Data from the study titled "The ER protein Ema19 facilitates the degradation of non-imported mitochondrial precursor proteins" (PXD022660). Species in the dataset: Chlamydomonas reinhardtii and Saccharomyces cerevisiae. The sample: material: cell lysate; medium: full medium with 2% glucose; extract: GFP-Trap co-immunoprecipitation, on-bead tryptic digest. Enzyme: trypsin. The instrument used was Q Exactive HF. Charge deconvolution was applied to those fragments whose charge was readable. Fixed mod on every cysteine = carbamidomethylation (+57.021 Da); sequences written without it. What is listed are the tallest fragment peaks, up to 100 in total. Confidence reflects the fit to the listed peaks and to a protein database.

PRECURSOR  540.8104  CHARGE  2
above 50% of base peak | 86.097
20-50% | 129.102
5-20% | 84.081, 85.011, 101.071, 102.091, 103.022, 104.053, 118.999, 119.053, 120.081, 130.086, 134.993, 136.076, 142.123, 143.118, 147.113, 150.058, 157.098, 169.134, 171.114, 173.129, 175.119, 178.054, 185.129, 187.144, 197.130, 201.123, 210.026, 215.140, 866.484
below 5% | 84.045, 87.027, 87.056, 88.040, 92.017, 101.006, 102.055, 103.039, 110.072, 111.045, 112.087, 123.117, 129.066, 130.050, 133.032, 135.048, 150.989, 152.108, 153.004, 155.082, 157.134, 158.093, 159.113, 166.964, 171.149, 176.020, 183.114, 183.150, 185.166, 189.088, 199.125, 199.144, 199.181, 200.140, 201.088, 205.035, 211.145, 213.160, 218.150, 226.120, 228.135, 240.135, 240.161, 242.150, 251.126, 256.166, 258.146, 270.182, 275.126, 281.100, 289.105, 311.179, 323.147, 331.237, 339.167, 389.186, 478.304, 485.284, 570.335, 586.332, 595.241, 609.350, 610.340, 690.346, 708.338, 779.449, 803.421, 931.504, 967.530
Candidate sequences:
1) LTSGLMFLAK 0.99
Theoretical neutral mass: 1079.6049 Da
Cleavages seen: 8 of 9
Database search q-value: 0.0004
Organism: Saccharomyces cerevisiae
Precursor neutral mass: 1079.606 Da
What each peak is: 147.113: y(1)+, 218.150: y(2)+, 331.237: y(3)+, 478.304: y(4)+, 609.350: y(5)+, 779.449: y(7)+, 866.484: y(8)+, 967.530: y(9)+, 215.140: b(2)+, 129.102: y(1)-H2O+, 130.086: y(1)-NH3+, 200.140: y(2)-H2O+, 201.123: y(2)-NH3+, 197.130: b(2)-H2O+, 187.144: a(2)+, 240.135: int. SGL-H2O, 258.146: int. SGL, 389.186: int. SGLM, 84.081: immonium K-NH3, 86.097: immonium L/I, 104.053: immonium M, 120.081: immonium F